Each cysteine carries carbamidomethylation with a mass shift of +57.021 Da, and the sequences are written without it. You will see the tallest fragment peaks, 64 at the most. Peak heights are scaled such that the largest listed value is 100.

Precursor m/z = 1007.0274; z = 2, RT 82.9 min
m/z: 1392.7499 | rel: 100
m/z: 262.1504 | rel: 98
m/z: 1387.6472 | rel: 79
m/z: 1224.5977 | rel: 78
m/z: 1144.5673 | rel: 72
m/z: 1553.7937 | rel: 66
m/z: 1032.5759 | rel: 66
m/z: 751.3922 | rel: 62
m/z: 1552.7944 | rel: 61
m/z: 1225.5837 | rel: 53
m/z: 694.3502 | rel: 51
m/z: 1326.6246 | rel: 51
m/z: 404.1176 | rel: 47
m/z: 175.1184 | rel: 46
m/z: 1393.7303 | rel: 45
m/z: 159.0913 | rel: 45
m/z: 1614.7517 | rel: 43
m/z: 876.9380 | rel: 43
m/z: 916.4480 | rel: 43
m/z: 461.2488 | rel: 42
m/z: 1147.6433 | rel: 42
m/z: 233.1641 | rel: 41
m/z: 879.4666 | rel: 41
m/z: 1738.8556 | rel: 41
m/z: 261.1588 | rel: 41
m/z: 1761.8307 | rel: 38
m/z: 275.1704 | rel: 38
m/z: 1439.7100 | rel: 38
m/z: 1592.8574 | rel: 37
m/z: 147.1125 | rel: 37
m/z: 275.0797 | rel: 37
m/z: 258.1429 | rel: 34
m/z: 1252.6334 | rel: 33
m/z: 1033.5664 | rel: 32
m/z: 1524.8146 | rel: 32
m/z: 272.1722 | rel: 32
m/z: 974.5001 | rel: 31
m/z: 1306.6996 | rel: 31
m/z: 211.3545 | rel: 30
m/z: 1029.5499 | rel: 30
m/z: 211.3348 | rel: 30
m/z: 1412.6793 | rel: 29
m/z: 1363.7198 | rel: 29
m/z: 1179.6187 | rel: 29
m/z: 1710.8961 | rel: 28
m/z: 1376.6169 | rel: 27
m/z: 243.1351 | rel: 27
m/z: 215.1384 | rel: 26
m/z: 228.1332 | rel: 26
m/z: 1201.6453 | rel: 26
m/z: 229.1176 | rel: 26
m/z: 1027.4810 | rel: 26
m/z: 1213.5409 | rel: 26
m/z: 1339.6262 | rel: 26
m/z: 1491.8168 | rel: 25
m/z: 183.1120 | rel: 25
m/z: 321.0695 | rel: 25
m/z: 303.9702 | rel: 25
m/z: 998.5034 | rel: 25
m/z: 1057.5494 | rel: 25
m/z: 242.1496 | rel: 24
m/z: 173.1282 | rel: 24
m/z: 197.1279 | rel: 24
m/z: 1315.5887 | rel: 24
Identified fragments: 147.1125 = y1, 159.0913 = immonium W, 233.1641 = a2, 258.1429 = y2-NH3, 261.1588 = b2, 275.1704 = y2, 461.2488 = y3, 876.9380 = y15(2+), 998.5034 = precursor-NH3(2+), 1032.5759 = y8-H2O, 1033.5664 = y8-NH3, 1147.6433 = y9, 1326.6246 = b12, 1392.7499 = y12, 1439.7100 = b13, 1491.8168 = y13, 1552.7944 = b14, 1553.7937 = b14 M+1, 1592.8574 = y14, 1738.8556 = b15
Possible identities:
- FLCTVSGTPVIEIIWQK plus a sodium ion in place of a proton (+21.982 Da), site not determined: 0.90
Protein match: Titin (Ttn, A2ASS6); Protein positions: 4458-4474; Species: Mus musculus; Precursor neutral mass: 2012.040 Da

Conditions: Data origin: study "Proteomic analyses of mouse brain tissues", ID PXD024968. Biological source: Mus musculus. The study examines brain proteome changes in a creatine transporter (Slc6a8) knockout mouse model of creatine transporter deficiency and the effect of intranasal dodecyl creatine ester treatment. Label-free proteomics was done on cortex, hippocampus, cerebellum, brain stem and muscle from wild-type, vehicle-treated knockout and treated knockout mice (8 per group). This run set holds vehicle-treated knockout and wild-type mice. Enzyme: trypsin. Instrument: Q Exactive HF, HCD.